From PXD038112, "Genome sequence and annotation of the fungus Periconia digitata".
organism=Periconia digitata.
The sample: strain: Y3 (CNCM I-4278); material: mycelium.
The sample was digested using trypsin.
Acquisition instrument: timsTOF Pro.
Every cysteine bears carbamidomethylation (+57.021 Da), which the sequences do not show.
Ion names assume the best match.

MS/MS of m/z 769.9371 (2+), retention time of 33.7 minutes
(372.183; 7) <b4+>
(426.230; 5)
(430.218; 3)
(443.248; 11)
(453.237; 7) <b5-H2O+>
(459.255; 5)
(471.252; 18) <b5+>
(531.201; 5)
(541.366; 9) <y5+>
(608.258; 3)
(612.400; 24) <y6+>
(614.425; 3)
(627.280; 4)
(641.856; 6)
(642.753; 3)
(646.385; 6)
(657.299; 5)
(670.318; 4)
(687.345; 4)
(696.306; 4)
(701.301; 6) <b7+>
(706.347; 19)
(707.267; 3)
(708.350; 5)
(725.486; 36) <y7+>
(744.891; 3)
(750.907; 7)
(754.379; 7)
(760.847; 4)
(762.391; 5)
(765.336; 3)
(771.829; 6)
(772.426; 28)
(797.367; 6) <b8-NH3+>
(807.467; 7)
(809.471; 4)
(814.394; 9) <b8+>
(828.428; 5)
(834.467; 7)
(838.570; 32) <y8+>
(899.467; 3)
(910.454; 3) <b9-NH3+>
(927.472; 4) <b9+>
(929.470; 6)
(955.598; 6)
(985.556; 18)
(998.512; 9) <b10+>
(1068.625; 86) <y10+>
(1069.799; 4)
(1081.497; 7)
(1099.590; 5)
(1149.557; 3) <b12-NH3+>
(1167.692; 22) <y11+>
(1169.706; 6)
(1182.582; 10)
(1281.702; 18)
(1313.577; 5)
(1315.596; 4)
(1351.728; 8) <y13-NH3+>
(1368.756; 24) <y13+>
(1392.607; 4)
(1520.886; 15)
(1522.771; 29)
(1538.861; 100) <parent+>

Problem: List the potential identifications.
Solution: AVSNVN[Deamidated]DIIAPALIK
Chance of being right: 0.98

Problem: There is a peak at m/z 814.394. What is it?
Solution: m/z 814.394 = b8+; the first 8 residues (AVSNVNDI), charge 1+.

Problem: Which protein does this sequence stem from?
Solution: Enolase (PDIGIT_LOCUS14994, A0A9W4XRQ3), residues 65 to 79.

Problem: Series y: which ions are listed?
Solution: y5, y6, y7, y8, y10, y11 and y13.

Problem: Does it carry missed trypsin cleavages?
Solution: There are none.